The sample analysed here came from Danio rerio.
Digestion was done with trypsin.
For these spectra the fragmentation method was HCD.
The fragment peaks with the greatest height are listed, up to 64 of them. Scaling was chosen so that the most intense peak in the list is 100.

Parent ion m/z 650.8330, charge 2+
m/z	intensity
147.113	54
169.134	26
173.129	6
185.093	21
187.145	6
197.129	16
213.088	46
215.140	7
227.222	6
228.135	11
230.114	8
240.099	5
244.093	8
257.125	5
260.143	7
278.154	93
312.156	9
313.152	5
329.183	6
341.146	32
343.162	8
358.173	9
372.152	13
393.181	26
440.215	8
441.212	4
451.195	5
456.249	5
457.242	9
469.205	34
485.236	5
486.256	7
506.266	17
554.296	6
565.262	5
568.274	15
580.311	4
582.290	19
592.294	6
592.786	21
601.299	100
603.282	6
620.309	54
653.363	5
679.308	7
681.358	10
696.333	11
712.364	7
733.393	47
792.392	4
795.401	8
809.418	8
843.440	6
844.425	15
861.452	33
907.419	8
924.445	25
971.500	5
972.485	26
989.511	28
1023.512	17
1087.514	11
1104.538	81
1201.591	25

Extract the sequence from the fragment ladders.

Neutral precursor mass: 1299.651 Da, from m/z 650.8330 at charge 2+.

Here is the y series, read from the C-terminus and starting from water plus a proton (19.018):
y1 147.113: +128.095 = K
y2 278.154: +131.041 = M
y3 393.181: +115.027 = D
y4 506.266: +113.085 = L/I
y5 620.309: +114.043 = N
y6 733.393: +113.084 = L/I
y7 861.452: +128.059 = Q
y8 989.511: +128.059 = Q
y9 1104.538: +115.027 = D
y10 1201.591: +97.053 = P
Interval from the last y ion to the full peptide (MH+): 99.07 = V

Starting from a proton (1.007), the b series reads from the N-terminus:
b2 197.129: +196.122 = a mass that would fit P + V
b3 312.156: +115.027 = D
b4 440.215: +128.059 = Q
b5 568.274: +128.059 = Q
b6 681.358: +113.084 = L/I
b7 795.401: +114.043 = N
b9 1023.512: +228.111 = a mass that would fit D + L/I, or E + V, or M + P
Subtracting water and the last b ion from MH+: 259.14 = a mass that would fit K + M

The matching sequence is VPDQQINLDMK, which has a calculated mass of 1299.649 Da. Caveat: nothing in these steps tells L from I.

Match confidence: 0.99
Fragment annotation:
147.113  y1+
169.134  a2+
185.093  int PD-CO
197.129  b2+
213.088  int PD
228.135  int IN
244.093  int DQ
257.125  int QQ
260.143  y2-H2O+
278.154  y2+
312.156  b3+
341.146  int PDQ
343.162  int NLD
372.152  int DQQ
393.181  y3+
440.215  b4+
456.249  int INLD
469.205  int PDQQ
485.236  int DQQI
486.256  y8-H2O++
506.266  y4+
568.274  b5+
582.290  int PDQQI
592.294  y10-H2O++
592.786  y10-NH3++
601.299  y10++
603.282  y5-NH3+
620.309  y5+
653.363  a6+
681.358  b6+
696.333  int PDQQIN
733.393  y6+
795.401  b7+
843.440  y7-H2O+
844.425  y7-NH3+
861.452  y7+
971.500  y8-H2O+
972.485  y8-NH3+
989.511  y8+
1023.512  b9+
1087.514  y9-NH3+
1104.538  y9+
1201.591  y10+